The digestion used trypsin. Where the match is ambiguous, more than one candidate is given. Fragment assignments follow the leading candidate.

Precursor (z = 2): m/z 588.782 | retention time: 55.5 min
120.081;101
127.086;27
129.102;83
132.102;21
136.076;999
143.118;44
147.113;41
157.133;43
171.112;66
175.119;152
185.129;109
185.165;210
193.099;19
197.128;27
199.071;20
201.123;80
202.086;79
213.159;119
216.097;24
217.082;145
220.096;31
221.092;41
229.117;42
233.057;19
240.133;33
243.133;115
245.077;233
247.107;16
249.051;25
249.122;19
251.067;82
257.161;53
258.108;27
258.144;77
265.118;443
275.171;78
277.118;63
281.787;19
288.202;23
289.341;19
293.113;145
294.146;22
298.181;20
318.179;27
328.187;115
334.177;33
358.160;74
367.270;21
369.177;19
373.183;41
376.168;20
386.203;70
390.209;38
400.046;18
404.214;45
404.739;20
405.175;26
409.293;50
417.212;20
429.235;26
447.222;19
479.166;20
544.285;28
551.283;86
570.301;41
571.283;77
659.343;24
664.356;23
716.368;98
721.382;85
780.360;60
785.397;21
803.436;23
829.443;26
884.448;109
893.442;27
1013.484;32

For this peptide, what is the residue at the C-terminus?
Lysine, symbol K.

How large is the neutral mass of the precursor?
First m/z − 1.00728, then × 2: 1175.549 Da.

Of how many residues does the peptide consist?
Peptide length = 9 residues.

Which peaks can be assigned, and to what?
{"F immonium": 120.08, "y1-H2O+": 129.10, "Y immonium": 136.08, "internal GI-CO": 143.12, "y1+": 147.11, "internal GI": 171.11, "internal YG-CO": 193.10, "internal YG": 221.09, "internal FE-CO": 249.12, "y2-H2O+": 257.16, "internal EQ": 258.11, "y2-NH3+": 258.14, "a2+": 265.12, "y2+": 275.17, "internal FE": 277.12, "b2+": 293.11, "internal GIF": 318.18, "internal YGI": 334.18, "y3-H2O+": 386.20, "y3+": 404.21, "internal FEQ": 405.18, "internal GIFE": 447.22, "y4+": 551.28, "y5+": 664.36, "y6+": 721.38, "y7+": 884.45, "y8+": 1013.48}

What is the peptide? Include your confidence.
{"YEYGIFEQK": 0.99}